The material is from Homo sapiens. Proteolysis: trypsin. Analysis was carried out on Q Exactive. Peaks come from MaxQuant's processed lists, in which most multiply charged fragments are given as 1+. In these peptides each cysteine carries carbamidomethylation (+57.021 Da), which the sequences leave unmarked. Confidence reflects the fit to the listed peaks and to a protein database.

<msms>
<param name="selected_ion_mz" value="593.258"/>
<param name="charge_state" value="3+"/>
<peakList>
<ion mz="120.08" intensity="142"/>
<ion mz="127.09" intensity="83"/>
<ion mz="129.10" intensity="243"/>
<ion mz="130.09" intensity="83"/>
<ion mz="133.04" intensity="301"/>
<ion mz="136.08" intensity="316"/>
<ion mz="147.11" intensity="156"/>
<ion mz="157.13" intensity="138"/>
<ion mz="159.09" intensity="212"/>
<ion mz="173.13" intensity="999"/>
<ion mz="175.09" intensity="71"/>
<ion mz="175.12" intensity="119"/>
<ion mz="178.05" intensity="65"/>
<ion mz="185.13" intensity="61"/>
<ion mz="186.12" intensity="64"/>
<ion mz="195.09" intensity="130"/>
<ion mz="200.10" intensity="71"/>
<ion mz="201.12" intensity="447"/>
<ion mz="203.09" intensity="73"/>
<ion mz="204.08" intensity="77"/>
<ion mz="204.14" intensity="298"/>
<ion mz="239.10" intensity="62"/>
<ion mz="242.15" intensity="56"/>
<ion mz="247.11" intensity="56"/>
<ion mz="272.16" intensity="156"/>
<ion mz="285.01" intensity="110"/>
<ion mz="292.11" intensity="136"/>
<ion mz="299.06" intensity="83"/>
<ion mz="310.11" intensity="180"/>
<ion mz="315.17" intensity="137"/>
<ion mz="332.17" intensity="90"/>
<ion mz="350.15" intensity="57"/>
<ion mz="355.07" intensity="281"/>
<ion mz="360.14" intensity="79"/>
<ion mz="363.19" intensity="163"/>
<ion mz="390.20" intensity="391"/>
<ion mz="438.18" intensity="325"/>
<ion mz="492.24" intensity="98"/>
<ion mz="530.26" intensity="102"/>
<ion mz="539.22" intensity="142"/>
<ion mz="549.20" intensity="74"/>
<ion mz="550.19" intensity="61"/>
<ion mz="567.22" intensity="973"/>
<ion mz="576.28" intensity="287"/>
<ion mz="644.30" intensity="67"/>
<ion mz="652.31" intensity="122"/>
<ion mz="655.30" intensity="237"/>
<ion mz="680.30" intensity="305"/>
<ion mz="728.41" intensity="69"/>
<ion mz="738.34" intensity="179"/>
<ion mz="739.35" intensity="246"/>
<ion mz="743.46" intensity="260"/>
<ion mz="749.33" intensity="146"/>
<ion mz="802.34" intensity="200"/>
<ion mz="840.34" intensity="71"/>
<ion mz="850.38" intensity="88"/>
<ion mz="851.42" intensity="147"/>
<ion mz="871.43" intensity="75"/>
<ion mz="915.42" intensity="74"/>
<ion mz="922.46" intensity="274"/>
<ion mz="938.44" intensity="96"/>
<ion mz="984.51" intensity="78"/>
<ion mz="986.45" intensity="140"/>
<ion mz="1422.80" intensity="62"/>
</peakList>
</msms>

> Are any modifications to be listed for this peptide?
None.

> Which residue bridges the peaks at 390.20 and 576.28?
The difference is 186.08, which corresponds to tryptophan (W), residue mass 186.08.

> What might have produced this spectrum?
HGDQEICAQYWGEGK
Certainty: high, 99%

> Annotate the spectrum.
m/z 129.10: y1-18
m/z 130.09: y1-17
m/z 133.04: imm C(cam)
m/z 136.08: imm Y
m/z 147.11: y1
m/z 159.09: imm W
m/z 186.12: y2-18
m/z 195.09: b2
m/z 200.10: AQ internal
m/z 204.14: y2
m/z 292.11: b3-18
m/z 310.11: b3
m/z 315.17: y3-18
m/z 350.15: YW internal
m/z 360.14: CAQ internal
m/z 390.20: y4
m/z 438.18: b4
m/z 539.22: a5
m/z 549.20: b5-18
m/z 550.19: b5-17
m/z 567.22: b5
m/z 576.28: y5
m/z 652.31: a6
m/z 680.30: b6
m/z 739.35: y6
m/z 840.34: b7
m/z 850.38: y7-17
m/z 938.44: y8

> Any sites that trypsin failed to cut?
No, none.

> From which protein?
Receptor-type tyrosine-protein phosphatase C (PTPRC, P08575), residues 1066 to 1080.

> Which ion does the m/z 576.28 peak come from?
The signal at m/z 576.28 corresponds to y5, namely the last 5 residues (WGEGK), charge 1+.